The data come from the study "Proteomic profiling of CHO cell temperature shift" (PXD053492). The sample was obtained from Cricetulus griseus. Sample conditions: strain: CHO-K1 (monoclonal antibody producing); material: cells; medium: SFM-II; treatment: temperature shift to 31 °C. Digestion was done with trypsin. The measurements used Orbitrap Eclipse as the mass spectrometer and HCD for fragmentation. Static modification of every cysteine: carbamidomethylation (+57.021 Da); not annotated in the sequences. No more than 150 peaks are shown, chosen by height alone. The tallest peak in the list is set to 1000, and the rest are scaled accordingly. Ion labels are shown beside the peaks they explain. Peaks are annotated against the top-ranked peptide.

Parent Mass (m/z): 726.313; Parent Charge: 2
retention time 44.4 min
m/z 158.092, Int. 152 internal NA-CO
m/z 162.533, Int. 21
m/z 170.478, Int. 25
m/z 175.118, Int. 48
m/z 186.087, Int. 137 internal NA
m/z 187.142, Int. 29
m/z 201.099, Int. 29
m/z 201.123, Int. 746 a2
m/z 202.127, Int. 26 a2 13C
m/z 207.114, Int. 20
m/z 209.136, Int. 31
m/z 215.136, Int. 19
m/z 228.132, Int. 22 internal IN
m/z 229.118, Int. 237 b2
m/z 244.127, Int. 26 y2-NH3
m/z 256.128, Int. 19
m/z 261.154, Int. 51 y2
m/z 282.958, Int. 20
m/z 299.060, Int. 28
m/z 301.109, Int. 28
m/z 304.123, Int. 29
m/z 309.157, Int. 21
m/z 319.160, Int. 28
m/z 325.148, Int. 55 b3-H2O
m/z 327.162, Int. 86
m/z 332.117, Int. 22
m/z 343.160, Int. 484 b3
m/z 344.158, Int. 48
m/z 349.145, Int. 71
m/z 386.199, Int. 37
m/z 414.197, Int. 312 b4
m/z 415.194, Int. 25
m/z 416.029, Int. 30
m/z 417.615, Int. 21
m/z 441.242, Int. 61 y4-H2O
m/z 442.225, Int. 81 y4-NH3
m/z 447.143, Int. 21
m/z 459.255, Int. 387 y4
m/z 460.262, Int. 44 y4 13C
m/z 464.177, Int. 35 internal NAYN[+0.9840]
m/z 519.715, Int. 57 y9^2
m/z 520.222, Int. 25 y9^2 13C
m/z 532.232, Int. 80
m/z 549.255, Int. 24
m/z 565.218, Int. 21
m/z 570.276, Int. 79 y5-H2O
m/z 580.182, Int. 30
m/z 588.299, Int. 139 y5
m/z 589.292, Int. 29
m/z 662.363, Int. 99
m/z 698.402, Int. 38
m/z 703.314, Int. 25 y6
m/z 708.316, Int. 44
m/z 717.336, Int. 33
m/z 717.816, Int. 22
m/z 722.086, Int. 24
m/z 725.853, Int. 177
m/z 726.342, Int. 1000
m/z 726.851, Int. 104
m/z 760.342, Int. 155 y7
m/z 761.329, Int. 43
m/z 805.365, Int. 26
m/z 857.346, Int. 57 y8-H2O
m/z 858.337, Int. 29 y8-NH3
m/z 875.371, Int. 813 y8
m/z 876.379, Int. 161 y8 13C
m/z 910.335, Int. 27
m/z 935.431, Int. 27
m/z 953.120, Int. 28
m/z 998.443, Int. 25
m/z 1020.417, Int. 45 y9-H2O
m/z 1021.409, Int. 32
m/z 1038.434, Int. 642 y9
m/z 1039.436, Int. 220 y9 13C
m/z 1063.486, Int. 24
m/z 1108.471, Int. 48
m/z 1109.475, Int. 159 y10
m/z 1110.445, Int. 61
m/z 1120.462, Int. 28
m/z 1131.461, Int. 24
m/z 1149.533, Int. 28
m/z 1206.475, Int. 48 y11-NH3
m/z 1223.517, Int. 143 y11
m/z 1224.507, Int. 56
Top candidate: DINAYN[+0.9840]GDEPTNK - very high
Mods: deamidation on N6; Formula: C60H90N16O26; Matched intensity: 66%; Cleavages seen: 9 of 12; Measured neutral mass: 1450.611 Da